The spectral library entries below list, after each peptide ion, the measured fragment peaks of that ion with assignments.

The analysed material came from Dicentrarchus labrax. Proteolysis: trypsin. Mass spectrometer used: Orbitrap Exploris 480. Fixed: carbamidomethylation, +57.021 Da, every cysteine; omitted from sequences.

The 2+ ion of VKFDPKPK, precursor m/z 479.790
120.080   3 = imm. F | 129.102   100 = y1-H2O | 130.086   3 = y1-NH3 | 133.043   2 | 136.076   5 | 147.113   5 = y1
175.119   4 | 183.149   2 | 201.123   2 | 209.091   4 | 226.119   6 | 226.155   25 = y2-H2O
228.171   9 = b2 | 244.131   3 | 244.165   25 = y2 | 278.153   2 | 292.027   2 | 304.166   2
334.687   3 | 341.182   2 = internal-DPK | 370.221   2 | 371.137   3 | 379.141   3 | 391.198   3 = internal-KFD
419.190   3 | 421.739   3 = y7-NH3++ | 428.657   2 | 430.255   9 = y7++ | 437.170   2 | 465.173   4
469.313   32 = y4 | 484.264   2 | 490.267   6 = b4 | 550.275   8 | 584.340   3 = y5 | 644.417   3
713.335   17 | 731.408   26 = y6 | 759.323   2 | 859.505   3 = y7
How sure: high, 99%